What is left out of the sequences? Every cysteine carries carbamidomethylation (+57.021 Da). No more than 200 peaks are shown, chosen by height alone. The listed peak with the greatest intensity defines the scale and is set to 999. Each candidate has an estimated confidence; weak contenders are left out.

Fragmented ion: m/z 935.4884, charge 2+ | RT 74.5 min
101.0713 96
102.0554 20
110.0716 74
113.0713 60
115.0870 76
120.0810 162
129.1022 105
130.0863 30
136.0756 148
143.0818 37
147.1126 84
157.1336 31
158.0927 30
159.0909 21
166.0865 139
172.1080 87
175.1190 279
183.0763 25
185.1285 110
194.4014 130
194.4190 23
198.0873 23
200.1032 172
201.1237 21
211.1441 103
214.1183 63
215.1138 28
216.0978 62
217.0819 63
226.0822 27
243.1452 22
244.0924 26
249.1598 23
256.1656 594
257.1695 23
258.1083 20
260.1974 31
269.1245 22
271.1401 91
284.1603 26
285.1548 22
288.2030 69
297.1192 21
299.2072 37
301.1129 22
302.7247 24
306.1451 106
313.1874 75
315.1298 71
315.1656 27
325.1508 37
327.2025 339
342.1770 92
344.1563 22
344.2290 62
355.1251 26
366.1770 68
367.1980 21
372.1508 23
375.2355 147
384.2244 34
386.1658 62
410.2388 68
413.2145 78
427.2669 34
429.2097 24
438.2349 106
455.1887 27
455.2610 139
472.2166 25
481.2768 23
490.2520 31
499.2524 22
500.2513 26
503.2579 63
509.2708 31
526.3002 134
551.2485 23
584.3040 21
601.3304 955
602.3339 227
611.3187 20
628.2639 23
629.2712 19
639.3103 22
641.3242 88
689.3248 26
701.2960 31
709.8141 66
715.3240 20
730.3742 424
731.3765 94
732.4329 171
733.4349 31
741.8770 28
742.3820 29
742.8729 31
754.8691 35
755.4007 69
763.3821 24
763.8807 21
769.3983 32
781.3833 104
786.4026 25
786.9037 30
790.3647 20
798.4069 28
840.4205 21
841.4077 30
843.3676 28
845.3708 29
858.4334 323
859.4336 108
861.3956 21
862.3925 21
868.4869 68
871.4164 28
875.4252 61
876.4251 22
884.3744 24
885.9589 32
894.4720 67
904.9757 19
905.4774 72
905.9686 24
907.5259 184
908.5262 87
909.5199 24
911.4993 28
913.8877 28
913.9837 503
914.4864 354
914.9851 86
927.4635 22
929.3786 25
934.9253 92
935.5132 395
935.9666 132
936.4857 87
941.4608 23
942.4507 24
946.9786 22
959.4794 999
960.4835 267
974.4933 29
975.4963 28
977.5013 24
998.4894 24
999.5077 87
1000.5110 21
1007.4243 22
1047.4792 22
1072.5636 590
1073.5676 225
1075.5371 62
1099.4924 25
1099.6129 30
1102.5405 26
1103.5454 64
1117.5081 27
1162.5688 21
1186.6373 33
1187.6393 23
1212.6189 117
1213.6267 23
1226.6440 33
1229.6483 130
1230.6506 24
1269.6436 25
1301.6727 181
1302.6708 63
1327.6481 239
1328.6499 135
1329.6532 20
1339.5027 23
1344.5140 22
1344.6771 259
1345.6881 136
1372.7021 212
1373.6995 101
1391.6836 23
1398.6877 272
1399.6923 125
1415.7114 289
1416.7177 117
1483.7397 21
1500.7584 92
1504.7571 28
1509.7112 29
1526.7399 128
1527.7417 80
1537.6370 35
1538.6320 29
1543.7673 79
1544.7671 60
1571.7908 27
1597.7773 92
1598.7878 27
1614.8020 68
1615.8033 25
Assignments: 175.1190 [y1 +R], 288.2030 [y2 +I], 375.2355 [y3 +S], 601.3304 [y5 +PE], 730.3742 [y6 +E], 858.4334 [y7 +Q], 959.4794 [y8 +T], 1072.5636 [y9 +L], 1229.6483 [y10 +R(+0.98)], 1344.6771 [y11 +D], 1415.7114 [y12 +A], 1543.7673 [y13 +Q], 1614.8020 [y14 +A], 143.0818 [b2 +AA], 256.1656 [b3 +I], 327.2025 [b4 +A], 455.2610 [b5 +Q], 526.3002 [b6 +A], 641.3242 [b7 +D], 798.4069 [b8 +R(+0.98)], 911.4993 [b9 +L], 1269.6436 [b12 +TQE], 158.0927 [y1-NH3], 584.3040 [y5-NH3], 840.4205 [y7-H2O], 841.4077 [y7-NH3], 941.4608 [y8-H2O], 942.4507 [y8-NH3], 1212.6189 [y10-NH3], 1327.6481 [y11-NH3], 1398.6877 [y12-NH3], 1526.7399 [y13-NH3], 763.3821 [y13-H2O(2+)], 1597.7773 [y14-NH3], 438.2349 [b5-NH3], 509.2708 [b6-NH3], 781.3833 [b8-NH3], 894.4720 [b9-NH3], 115.0870 [a2], 299.2072 [a4], 427.2669 [a5], 157.1336 [int AI-CO], 172.1080 [int AQ-CO], 185.1285 [int AI], 200.1032 [int AQ], 201.1237 [int SI], 217.0819 [int ES], 258.1083 [int QE], 271.1401 [int AQA], 313.1874 [int IAQ], 315.1298 [int QAD], 344.1563 [int ADR(+0.98)], 384.2244 [int AIAQ], 386.1658 [int AQAD], 472.2166 [int QADR(+0.98)], 101.0713 [Imm-Q], 102.0554 [Imm-E], 257.1695 [b3+i], 602.3339 [y5+i], 731.3765 [y6+i], 763.8807 [y13-H2O(2+)+i], 859.4336 [y7+i], 960.4835 [y8+i], 1073.5676 [y9+i], 1213.6267 [y10-NH3+i], 1230.6506 [y10+i], 1328.6499 [y11-NH3+i], 1329.6532 [y11-NH3+2i], 1345.6881 [y11+i], 1399.6923 [y12-NH3+i], 1416.7177 [y12+i], 1527.7417 [y13-NH3+i], 1544.7671 [y13+i], 1598.7878 [y14-NH3+i], 1615.8033 [y14+i]
Proposed sequence: AAIAQADR(+0.98)LTQEPESIR, 99%
Modifications: citrullination on R8; Share of listed intensity explained: 59%; Observed mass: 1868.962 Da; Order not shown by the fragments: P13-E14

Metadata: Sample source (organism): Homo sapiens. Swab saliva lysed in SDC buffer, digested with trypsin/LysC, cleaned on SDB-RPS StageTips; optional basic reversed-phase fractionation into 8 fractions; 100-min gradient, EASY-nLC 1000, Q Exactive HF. Sample conditions: material: saliva; clinical group: healthy; fraction: 8. Precursors were fragmented using HCD.